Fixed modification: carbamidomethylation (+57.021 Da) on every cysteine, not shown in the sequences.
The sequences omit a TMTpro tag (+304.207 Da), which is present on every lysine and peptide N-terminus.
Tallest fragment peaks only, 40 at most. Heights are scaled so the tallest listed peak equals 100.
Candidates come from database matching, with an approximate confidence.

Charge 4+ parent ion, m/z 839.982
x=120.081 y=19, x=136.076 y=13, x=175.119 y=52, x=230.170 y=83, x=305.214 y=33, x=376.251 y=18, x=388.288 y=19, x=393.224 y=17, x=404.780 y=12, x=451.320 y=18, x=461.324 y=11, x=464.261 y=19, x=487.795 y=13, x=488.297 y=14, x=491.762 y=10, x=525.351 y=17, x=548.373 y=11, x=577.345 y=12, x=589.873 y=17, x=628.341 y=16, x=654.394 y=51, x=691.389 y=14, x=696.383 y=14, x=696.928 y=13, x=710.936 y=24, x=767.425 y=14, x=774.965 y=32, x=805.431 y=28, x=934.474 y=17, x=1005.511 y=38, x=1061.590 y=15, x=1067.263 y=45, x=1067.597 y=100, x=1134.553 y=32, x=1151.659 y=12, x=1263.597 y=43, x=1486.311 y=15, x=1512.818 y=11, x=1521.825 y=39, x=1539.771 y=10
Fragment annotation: 120.081 -> F immonium | 175.119 -> y1+ | 305.214 -> tag ion | 376.251 -> b1+ | 393.224 -> y3+ | 404.780 -> b2++ | 461.324 -> b3++ | 464.261 -> y4+ | 525.351 -> b4++ | 577.345 -> y5+ | 589.873 -> b5++ | 654.394 -> b6++ | 691.389 -> y6+ | 710.936 -> b7++ | 774.965 -> b8++ | 805.431 -> y7+ | 934.474 -> y8+ | 1005.511 -> y9+ | 1134.553 -> y10+ | 1263.597 -> y11+
Leading candidate: AKLQEEIQLKEEAENNLAAFR
Confidence: 99%
Modified residues: only the fixed ones; Bonds covered: 18 of 20; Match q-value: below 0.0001; Protein: Desmin (DES, P17661); Residues: 192-212; Protein's organism: Homo sapiens; Observed mass: 3355.899 Da; Residues the ladder does not order: L9-K10, A19-F20

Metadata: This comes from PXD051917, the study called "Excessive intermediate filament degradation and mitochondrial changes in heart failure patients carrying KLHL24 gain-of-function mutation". The material is from Homo sapiens. Digest: trypsin. Acquired on Orbitrap Exploris 480 with HCD.